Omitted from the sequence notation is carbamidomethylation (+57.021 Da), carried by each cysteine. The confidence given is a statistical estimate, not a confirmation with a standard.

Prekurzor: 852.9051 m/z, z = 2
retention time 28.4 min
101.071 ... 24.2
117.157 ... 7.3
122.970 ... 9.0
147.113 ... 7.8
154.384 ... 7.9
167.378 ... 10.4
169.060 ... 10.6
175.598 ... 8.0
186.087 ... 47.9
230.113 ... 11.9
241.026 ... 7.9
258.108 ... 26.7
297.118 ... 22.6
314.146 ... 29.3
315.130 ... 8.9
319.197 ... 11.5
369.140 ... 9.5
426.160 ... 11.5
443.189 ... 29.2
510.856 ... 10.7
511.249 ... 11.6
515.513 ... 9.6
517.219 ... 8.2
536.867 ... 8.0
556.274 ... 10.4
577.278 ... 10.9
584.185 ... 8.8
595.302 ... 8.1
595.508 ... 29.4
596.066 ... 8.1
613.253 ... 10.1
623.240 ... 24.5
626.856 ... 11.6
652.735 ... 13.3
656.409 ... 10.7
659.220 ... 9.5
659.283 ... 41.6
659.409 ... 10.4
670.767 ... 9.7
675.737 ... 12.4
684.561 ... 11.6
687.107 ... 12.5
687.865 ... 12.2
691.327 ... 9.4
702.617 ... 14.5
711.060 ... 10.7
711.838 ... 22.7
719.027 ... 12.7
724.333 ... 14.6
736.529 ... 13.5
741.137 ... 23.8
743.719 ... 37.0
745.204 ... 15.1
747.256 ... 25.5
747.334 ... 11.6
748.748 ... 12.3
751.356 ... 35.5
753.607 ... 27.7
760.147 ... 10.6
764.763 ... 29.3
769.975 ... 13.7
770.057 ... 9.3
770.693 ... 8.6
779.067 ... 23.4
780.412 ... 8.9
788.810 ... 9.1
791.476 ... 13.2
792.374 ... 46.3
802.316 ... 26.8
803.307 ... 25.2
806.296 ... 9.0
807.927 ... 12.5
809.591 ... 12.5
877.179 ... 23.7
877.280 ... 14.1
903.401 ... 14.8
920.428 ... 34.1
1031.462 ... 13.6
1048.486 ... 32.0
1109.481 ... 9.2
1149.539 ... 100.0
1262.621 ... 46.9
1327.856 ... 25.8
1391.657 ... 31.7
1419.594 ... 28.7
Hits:
1. GQQELTQQTNEETAK - high, 99%
Molecular formula: C68H113N21O30
Calculated mass: 1703.7962 Da
Precursor error: -0.3 ppm
Bonds covered: 11 of 14
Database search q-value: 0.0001
From protein: Cingulin-like protein 1 (Cgnl1, Q6AW69)
Residues: 538-552
Species: Mus musculus
Precursor neutral mass: 1703.796 Da
Residues whose order the peaks leave open: G1-Q2, T13-A14
What each peak is: y_10+ 1149.539, b_2+ 186.087, y_11+ 1262.621, y_7+ 792.374, y_13-H2O++ 751.356, y_8+ 920.428, y_9+ 1048.486, y_12+ 1391.657, b_3+ 314.146, b_4+ 443.189, imm. Q 101.071, b_3-NH3+ 297.118, y_8-NH3+ 903.401, y_9-NH3+ 1031.462, b_4-NH3+ 426.160, y_3+ 319.197, y_5+ 577.278, b_2-NH3+ 169.060, b_5+ 556.274, y_6+ 691.327, y_1+ 147.113

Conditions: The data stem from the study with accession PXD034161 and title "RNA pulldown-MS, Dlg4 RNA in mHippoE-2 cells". Sample from Mus musculus. Experimental condition: strain: mHippoE-2; material: hippocampal cell line lysate; extract: RNA pulldown, streptavidin-agarose, biotin elution. Proteins were cut into peptides with trypsin. Measurements were performed with Q Exactive HF as the instrument.